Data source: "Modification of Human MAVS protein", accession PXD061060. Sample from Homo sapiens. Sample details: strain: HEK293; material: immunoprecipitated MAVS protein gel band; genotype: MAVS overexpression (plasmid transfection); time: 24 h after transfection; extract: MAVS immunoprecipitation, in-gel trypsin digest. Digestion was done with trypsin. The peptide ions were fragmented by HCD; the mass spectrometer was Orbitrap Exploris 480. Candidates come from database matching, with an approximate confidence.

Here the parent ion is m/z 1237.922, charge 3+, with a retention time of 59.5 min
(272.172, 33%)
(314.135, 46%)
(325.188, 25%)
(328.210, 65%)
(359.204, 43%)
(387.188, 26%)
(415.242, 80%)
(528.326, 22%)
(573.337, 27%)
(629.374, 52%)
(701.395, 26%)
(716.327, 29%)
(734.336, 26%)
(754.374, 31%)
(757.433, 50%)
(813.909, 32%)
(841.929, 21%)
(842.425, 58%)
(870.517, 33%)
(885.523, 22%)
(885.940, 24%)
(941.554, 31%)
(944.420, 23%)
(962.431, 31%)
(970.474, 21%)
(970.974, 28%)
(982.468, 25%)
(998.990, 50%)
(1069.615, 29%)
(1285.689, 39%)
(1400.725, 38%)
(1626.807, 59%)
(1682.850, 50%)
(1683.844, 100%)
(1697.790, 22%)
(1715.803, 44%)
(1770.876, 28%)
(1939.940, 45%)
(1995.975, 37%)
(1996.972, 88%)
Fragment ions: y2 (272.172); int EPS (314.135); int PVQ (325.188); y3 (359.204); b3 (387.188); y5 (573.337); y6 (701.395); b6-H2O (716.327); b6 (734.336); y15++ (842.425); y8 (885.523); y16++ (885.940); b8-H2O (944.420); b8 (962.431); y18++ (998.990); y12 (1400.725); y15 (1683.844); b15-H2O (1697.790); b15 (1715.803); y16 (1770.876); y18 (1996.972)
Top candidate: EKEPSYPMPVQETQAPESPGENSE[Carbamidomethyl]QALQTLSPR (prob. 35%) / none of these (prob. 65%)